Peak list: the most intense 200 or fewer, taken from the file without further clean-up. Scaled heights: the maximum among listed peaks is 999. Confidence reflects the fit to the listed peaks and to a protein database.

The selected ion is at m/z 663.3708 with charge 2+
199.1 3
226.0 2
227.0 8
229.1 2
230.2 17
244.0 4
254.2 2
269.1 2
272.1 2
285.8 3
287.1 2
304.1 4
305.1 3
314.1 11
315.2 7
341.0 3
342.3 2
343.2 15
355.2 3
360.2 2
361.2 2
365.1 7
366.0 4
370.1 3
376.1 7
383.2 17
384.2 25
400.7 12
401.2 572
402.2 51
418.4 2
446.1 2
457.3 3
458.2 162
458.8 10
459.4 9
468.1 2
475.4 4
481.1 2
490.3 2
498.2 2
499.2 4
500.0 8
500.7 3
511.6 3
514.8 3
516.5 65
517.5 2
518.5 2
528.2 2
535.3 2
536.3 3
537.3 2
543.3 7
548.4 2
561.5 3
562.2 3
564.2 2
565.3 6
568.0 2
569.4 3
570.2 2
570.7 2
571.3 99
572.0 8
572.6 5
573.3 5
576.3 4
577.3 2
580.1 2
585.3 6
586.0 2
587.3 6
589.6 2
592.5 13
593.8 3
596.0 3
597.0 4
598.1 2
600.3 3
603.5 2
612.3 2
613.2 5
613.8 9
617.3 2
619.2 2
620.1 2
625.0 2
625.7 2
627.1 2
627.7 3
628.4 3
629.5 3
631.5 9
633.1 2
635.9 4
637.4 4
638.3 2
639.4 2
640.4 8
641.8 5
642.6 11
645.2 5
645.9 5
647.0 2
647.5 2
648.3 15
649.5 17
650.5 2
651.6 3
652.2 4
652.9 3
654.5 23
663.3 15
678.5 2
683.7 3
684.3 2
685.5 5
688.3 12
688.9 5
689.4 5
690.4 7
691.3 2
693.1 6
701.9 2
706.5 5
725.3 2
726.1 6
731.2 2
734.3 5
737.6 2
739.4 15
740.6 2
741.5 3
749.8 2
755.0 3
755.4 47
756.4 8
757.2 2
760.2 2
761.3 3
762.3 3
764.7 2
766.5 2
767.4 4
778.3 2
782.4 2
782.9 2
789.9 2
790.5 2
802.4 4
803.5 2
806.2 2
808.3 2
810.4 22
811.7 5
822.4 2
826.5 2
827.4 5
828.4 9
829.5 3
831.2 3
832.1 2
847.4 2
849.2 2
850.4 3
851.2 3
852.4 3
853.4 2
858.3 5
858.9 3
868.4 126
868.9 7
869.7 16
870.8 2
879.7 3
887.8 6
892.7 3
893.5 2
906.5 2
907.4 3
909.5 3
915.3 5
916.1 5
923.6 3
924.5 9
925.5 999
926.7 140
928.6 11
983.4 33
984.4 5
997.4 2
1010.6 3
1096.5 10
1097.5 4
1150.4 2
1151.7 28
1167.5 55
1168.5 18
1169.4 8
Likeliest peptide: [TMT6plex]-IDLPAADPER (very strong, 99%)
Mods: a TMT 6/10/11-plex tag on the N-terminus | Molecular formula: C55[13C]4H97N14[15N]O19 | Calculated mass: 1324.7190 Da | Intensity explained: 72% | Bonds covered: 6 of 9 | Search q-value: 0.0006 | Protein: Elongation factor 4 (lepA, P60787) | Position in protein: 133-142 | Precursor neutral mass: 1324.727 Da
Peak labels:
384.2 y3-NH3
401.2 y3
402.2 y3 isotope
458.2 b2
571.3 b3
654.5 precursor-H2O++
755.4 y7
756.4 y7 isotope
810.4 b6
868.4 y8
925.5 b7
926.7 b7 isotope
983.4 y9
984.4 y9 isotope
1151.7 b9

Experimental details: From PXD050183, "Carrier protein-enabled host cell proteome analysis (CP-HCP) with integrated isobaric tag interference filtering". Species: Escherichia coli. DH5-alpha E. coli grown in LB, lysed, trypsin-digested, TMT-labelled and multiplexed with varying carrier proteome and BSA; analysed on Orbitrap Fusion by data-dependent MS2 or SPS-MS3 with real-time search. Sample conditions: strain: DH5-alpha; material: cell lysate digest; medium: LB broth. The peptides come from proteins digested with trypsin. For these measurements the instrument was Orbitrap Fusion and fragmentation was done by CID. Low-resolution MS/MS; allow 0.5 m/z on fragment masses.